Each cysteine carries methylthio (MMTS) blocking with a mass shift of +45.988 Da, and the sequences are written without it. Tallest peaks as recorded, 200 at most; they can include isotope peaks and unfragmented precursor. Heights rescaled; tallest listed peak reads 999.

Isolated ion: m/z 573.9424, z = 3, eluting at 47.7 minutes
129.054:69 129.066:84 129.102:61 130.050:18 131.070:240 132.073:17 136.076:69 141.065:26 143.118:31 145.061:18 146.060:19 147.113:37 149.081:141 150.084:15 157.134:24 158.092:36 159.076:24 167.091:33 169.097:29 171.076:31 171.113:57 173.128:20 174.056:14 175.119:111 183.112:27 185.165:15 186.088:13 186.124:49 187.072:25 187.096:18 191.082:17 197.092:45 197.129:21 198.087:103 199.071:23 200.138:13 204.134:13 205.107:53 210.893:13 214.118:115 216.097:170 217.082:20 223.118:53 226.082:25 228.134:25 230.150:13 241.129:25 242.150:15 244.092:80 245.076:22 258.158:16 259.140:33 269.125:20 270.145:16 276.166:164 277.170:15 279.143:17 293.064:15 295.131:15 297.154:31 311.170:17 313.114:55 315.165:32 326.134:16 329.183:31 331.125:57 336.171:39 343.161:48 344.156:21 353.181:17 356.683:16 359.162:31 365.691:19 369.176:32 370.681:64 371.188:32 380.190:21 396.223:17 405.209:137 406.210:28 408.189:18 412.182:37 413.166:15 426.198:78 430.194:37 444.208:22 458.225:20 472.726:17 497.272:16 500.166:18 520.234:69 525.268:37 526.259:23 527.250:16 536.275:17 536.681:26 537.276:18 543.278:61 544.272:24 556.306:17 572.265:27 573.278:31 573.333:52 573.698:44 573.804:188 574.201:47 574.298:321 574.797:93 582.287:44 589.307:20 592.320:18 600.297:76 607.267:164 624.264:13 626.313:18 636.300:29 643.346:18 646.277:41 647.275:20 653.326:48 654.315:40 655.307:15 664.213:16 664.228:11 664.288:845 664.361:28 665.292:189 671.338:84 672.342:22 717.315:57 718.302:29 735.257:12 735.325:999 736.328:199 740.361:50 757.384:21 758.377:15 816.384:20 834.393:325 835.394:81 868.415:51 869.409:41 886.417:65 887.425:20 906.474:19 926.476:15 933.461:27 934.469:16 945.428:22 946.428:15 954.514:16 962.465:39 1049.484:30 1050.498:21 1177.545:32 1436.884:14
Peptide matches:
1) VNESLGASQVAGSDETR, probability 99%
Elemental formula: C68H114N22O30
Theoretical neutral mass: 1718.8071 Da
Bond coverage: 14 of 16
From protein: Uncharacterized protein (AXG93_1847s1050, A0A176VFG5)
Species: Marchantia polymorpha
Observed mass: 1718.805 Da
Residues the ladder does not order: V1-N2, S8-Q9
Peak labels: 129.07 -> int(GA); 141.07 -> int(AS-18); 143.12 -> int(LG-28); 145.06 -> int(GS); 158.09 -> y1-17; 159.08 -> int(AS); 171.11 -> int(LG); 175.12 -> y1; 186.12 -> a2; 197.09 -> b2-17; 198.09 -> int(SQ-18); 199.07 -> int(ES-18); 200.14 -> int(QV-28); 214.12 -> b2; 216.10 -> int(SQ); 217.08 -> int(ES); 226.08 -> int(NE-18); 228.13 -> int(QV); 242.15 -> int(LGA); 244.09 -> int(NE); 245.08 -> int(DE); 258.16 -> y2-18; 259.14 -> y2-17; 276.17 -> y2; 277.17 -> y2+i; 295.13 -> y5-18(2+); 313.11 -> int(NES-18); 315.17 -> a3; 326.13 -> b3-17; 329.18 -> int(SLGA); 331.13 -> int(NES); 343.16 -> b3; 344.16 -> int(GASQ); 359.16 -> y7-18(2+); 405.21 -> y3; 406.21 -> y3+i; 412.18 -> b4-18; 413.17 -> b4-17; 430.19 -> b4; 444.21 -> int(NESL); 472.73 -> y9-18(2+); 520.23 -> y4; 525.27 -> b5-18; 543.28 -> b5; 582.29 -> b6-18; 600.30 -> b6; 607.27 -> y5; 646.28 -> y6-18; 647.28 -> y6-18+i; 653.33 -> b7-18; 654.32 -> b7-17; 664.29 -> y6; 665.29 -> y6+i; 671.34 -> b7; 672.34 -> b7+i; 717.32 -> y7-18; 718.30 -> y7-17; 735.33 -> y7; 736.33 -> y7+i; 740.36 -> b8-18; 816.38 -> y8-18; 834.39 -> y8; 835.39 -> y8+i; 868.42 -> b9-18; 886.42 -> b9; 887.43 -> b9+i; 945.43 -> y9-17; 946.43 -> y9-17+i; 1049.48 -> y10; 1177.55 -> y12

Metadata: organism=Marchantia polymorpha. Proteins were digested with trypsin. MS2 spectra: HCD, acquired on Orbitrap Exploris 480.